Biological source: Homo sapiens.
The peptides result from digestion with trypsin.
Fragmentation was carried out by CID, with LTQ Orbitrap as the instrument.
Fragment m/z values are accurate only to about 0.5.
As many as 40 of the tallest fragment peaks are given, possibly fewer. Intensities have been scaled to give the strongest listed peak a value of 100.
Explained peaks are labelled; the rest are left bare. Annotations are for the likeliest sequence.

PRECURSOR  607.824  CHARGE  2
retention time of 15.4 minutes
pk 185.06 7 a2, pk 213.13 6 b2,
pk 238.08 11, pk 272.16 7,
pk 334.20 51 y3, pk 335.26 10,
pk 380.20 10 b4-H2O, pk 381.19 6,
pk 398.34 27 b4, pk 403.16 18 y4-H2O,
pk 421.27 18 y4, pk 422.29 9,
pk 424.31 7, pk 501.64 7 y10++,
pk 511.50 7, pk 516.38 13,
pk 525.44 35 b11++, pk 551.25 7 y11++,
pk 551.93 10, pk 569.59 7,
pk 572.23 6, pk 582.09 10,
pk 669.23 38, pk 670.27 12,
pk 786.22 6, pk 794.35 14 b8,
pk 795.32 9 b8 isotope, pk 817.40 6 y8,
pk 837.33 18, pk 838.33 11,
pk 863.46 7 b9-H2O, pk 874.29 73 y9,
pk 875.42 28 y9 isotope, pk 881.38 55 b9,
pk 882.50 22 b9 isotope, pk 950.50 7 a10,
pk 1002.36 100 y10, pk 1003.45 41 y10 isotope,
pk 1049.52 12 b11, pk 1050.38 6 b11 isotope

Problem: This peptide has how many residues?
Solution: It contains 12 residues.

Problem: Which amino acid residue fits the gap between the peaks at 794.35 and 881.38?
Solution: The residue matching the gap of 87.03 is serine (S), residue mass 87.03.

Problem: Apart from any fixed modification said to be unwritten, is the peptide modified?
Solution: The answer is no.

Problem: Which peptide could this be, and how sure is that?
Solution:
1. LVKGPDPSSPAF [0.99]

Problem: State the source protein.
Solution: Thrombospondin-1 (THBS1, P07996), residues 48 to 59.